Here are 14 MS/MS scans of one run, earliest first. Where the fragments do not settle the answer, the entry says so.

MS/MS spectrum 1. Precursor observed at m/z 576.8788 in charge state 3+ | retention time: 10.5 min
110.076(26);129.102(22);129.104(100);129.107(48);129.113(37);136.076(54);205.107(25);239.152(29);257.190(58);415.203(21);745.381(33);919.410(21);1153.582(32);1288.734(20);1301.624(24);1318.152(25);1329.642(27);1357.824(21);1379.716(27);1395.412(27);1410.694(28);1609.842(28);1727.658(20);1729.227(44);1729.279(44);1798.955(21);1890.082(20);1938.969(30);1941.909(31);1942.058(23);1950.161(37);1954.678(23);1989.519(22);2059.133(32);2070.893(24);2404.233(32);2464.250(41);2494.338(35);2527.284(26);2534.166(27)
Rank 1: unassigned

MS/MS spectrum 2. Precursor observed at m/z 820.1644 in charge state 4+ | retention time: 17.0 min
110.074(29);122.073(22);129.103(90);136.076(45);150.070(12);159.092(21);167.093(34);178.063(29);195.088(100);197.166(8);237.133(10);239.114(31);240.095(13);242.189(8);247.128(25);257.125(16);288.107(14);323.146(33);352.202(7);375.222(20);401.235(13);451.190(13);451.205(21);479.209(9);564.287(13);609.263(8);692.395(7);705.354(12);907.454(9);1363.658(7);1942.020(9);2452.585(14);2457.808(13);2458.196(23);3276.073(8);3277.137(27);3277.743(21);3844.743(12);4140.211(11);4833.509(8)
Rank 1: none found

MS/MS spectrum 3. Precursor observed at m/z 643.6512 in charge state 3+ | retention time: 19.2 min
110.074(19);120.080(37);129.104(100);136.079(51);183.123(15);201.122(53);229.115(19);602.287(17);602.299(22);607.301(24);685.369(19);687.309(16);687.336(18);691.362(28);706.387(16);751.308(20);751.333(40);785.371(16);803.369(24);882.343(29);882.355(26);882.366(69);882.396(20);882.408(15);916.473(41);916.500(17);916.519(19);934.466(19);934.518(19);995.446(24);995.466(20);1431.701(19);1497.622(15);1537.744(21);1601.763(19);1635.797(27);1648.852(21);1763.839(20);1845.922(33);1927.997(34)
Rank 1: EVVDKYSLIMKVQDM[Oxidation]D
Estimated probability: 90%
Elemental formula: C83H137N19O29S2; Error: +2.4 ppm
Ions assigned: a2 201.122, b2 229.115, y6 751.333, y7 882.366, b8-H2O 916.473, y8 995.446, y13-CH4SO 1537.744, y13 1601.763, b14 1648.852

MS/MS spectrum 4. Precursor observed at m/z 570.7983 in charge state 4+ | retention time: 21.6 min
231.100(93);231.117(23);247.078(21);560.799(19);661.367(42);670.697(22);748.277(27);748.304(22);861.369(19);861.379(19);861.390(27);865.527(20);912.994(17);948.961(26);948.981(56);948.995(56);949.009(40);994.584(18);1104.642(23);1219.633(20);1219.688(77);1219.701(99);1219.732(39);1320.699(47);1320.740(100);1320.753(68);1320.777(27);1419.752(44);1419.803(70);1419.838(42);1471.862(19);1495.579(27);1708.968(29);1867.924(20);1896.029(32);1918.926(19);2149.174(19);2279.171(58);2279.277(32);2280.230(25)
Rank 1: MDLSDWLVTPQESHKLRKP
Estimated probability: 90%
Elemental formula: C101H162N28O30S; Error: -4.0 ppm
Ions assigned: b2 247.078, b6 748.304, b7 861.379, y7 865.527, y8 994.584, y9-H2O 1104.642, y10 1219.688, y11 1320.740, y12 1419.803, y18 2149.174

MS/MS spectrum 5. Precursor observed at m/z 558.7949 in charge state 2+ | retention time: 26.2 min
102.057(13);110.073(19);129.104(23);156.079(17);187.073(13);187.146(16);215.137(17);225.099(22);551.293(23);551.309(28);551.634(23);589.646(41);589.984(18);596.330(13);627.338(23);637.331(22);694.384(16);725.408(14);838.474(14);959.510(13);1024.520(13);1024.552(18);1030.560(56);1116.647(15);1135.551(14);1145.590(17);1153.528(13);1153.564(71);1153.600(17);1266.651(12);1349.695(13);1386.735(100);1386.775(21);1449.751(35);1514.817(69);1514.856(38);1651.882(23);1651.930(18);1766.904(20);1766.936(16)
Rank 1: no reliable match

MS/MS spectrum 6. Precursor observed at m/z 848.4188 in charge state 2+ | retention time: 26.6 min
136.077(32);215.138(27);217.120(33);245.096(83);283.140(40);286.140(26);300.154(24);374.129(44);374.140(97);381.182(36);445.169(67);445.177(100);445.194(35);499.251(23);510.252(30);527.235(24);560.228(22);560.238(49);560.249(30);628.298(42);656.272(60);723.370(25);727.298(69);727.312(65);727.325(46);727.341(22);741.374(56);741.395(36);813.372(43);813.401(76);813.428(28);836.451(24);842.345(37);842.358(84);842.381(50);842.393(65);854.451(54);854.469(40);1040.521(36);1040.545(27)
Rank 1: EIGLDAAALPGQPM[Oxidation]EAP
Estimated probability: 90%
Elemental formula: C73H118N18O26S; Error: +2.7 ppm
Ions assigned: a2 215.138, internal PGQ 283.140, internal GLD 286.140, b3 300.154, internal PM[Oxidation]E 374.140, y4-H2O 445.177, b5-H2O 510.252, y5 560.238, internal PGQPM[Oxidation]E 656.272, b8-H2O 723.370, y7-H2O 727.312, b8 741.374, b9-H2O 836.451, y8 842.381, b9 854.469

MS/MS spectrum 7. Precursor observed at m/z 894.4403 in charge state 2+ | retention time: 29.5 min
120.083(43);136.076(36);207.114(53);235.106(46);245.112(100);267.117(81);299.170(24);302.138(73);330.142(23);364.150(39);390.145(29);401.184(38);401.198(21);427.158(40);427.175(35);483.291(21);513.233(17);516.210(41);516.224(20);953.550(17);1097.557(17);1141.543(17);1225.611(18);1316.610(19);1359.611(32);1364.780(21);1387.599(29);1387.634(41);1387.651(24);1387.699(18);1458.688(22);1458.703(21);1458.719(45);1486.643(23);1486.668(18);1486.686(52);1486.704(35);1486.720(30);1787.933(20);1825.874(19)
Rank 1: none found

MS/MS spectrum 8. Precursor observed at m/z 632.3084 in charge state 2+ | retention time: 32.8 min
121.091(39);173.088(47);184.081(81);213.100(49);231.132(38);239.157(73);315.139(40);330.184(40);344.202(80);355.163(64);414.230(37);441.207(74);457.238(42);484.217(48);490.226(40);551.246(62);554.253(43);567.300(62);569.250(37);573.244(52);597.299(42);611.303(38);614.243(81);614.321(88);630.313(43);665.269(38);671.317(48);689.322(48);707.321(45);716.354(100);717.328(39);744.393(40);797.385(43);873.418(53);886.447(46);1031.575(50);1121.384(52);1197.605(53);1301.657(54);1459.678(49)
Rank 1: none found

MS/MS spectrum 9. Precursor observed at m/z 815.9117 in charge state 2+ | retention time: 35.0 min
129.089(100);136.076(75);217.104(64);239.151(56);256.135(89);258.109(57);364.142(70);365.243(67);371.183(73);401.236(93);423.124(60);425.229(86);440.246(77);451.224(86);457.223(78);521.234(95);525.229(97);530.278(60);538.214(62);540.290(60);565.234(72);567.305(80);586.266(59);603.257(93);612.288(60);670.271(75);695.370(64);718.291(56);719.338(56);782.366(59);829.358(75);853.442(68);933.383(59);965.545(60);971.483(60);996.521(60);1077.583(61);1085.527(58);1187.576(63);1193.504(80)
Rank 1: no reliable match

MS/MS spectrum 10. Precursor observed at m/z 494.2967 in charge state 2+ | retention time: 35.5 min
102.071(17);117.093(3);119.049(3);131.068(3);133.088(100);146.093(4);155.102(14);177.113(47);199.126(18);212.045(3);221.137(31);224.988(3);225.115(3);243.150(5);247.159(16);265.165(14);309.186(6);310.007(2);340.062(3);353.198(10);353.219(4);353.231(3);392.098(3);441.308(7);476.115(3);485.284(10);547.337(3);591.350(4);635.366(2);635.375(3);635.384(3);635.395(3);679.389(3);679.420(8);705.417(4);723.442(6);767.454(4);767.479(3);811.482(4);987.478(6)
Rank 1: unidentified

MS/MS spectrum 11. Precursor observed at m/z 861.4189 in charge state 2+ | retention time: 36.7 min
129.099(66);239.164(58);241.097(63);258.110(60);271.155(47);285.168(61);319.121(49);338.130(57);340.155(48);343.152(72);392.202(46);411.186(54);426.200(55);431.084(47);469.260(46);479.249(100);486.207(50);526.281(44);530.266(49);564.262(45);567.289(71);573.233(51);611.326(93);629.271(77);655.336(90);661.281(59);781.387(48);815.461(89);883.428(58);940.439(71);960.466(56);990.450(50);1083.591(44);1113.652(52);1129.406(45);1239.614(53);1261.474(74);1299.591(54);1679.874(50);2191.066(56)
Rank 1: unassigned

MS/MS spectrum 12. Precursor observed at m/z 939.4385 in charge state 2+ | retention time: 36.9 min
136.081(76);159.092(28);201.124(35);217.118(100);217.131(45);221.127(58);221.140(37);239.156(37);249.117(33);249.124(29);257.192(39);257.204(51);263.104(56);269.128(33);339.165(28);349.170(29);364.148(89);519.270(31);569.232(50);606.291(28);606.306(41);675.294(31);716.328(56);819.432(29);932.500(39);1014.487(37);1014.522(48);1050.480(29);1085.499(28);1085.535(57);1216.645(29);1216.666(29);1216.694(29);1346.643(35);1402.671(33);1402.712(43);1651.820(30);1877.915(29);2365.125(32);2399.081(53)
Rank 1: unassigned
Seems to contain ions of: TFDIDANGILNVSAVDKS, 2+, precursor 939.98. Ions: b2 249.124, y3 349.170, b3 364.148, y6 606.306, y9 932.500, y12 1216.645, y14 1402.712

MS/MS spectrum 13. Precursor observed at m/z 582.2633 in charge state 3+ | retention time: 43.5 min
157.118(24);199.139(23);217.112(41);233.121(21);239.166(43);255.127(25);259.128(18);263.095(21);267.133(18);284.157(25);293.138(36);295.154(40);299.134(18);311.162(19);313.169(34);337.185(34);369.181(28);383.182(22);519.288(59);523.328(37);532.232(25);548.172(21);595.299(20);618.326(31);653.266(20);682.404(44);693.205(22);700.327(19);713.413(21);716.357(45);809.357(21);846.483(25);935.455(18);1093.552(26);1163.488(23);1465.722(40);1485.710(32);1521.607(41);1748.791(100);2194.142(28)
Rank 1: not identified

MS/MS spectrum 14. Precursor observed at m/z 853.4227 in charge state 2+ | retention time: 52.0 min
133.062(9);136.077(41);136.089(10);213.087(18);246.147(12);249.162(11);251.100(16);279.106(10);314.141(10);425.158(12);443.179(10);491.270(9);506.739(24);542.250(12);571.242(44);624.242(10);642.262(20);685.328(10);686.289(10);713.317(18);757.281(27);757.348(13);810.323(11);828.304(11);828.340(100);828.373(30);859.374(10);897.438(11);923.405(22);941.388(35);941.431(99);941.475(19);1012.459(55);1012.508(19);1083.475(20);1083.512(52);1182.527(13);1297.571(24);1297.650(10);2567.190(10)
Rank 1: not identified

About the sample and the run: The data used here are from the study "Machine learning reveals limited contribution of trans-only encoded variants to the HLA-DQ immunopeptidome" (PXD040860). The biological source of the sample is Homo sapiens. Conditions of this sample: run type: fraction series; strain: IHW09090; material: HLA-homozygous B lymphoblastoid cells; medium: RPMI with 15% fetal bovine serum and sodium pyruvate; extract: HLA-DQ-bound peptides (SPVL3 antibody affinity eluate); fraction: RP-HPLC fraction 23. Digestion: none; peptides measured without protease treatment. Run on TripleTOF 5600.